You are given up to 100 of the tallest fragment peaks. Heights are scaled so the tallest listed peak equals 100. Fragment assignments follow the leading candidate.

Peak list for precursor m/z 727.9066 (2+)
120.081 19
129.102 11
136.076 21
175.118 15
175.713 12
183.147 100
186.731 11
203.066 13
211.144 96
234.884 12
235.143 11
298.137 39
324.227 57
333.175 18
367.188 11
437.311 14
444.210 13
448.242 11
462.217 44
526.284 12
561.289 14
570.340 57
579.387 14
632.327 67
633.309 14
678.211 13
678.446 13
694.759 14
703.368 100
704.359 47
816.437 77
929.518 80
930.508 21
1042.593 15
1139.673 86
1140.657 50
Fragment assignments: y7 (703.37); int. LP-CO (183.15); int. LP (211.14); y11 (1139.67); y9 (929.52); y8 (816.44); y6 (632.33); int. LPL (324.23); y11++ (570.34); y4 (462.22); b3-H2O (298.14); y3 (333.18); int. LPLL (437.31); y5 (561.29); int. PLLLAA (579.39); b2 (203.07); y4-H2O (444.21); b5 (526.28); y1-H2O (129.10)
Candidates:
1. DSLPLLLAAVEEGK	confident
Formula: C65H111N15O22 | Mass error: -2.9 ppm | Share of listed intensity explained: 75% | Backbone bonds with an ion: 9 of 13 | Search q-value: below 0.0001 | Neutral mass: 1453.799 Da | Stretches of unproven order: D1-S2, P4-L5, E12-K14

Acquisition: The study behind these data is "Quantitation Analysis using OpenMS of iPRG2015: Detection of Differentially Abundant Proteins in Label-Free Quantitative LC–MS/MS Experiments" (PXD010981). In terms of species, the sample is from Saccharomyces cerevisiae. Sample conditions: strain: S288c (ATCC 204508); material: tryptic digest of whole cells with spiked-in protein digests; spike-in mixture: sample 1. Cleaved with trypsin. The spectra come from Q Exactive, and fragmentation was by HCD.